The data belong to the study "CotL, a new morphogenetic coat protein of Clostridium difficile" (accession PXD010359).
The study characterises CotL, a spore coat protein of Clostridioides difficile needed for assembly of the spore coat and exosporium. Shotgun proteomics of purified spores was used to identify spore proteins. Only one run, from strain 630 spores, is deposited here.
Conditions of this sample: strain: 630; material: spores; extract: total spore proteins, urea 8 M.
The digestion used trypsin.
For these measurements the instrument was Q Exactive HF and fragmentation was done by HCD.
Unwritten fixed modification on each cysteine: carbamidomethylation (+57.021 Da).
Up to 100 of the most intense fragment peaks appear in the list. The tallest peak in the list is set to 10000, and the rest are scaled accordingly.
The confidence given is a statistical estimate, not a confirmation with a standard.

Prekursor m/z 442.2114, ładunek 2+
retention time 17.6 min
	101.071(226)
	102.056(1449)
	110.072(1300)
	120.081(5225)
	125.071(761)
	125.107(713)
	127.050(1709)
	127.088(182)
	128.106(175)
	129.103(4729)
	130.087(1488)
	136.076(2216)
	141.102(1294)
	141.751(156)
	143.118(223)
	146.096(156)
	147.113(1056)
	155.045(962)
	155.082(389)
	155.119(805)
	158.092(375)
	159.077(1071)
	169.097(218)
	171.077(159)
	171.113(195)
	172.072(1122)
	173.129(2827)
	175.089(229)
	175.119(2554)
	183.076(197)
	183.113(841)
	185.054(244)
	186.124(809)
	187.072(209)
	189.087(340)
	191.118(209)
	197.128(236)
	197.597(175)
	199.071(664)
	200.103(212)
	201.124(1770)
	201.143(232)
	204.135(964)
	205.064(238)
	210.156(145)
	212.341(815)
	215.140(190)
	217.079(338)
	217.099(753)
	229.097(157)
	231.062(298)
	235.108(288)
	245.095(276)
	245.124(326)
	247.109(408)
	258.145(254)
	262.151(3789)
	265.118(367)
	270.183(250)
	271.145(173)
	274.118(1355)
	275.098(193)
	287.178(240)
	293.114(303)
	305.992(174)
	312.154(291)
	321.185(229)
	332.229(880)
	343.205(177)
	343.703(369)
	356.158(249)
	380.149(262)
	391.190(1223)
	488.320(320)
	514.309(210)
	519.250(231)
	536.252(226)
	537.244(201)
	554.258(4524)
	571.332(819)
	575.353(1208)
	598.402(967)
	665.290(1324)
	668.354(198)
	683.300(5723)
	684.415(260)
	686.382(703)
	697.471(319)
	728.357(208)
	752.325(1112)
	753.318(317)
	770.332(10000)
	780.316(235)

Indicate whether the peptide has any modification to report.
No.

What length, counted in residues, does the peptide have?
7 residues in total.

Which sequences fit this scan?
{"LSEYESR": "very high"}

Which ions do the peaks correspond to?
175.119 -> y1+, 262.151 -> y2+, 391.190 -> y3+, 554.258 -> y4+, 683.300 -> y5+, 770.332 -> y6+, 201.124 -> b2+, 158.092 -> y1-NH3+, 245.124 -> y2-NH3+, 536.252 -> y4-H2O+, 665.290 -> y5-H2O+, 752.325 -> y6-H2O+, 183.113 -> b2-H2O+, 312.154 -> b3-H2O+, 173.129 -> a2+, 265.118 -> internal-EY-CO, 293.114 -> internal-EY, 102.056 -> immonium E, 136.076 -> immonium Y

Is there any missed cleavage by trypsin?
No, none.

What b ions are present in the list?
b2.

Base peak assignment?
m/z 770.332 is labelled y6+, which refers to the last 6 residues (SEYESR), charge 1+.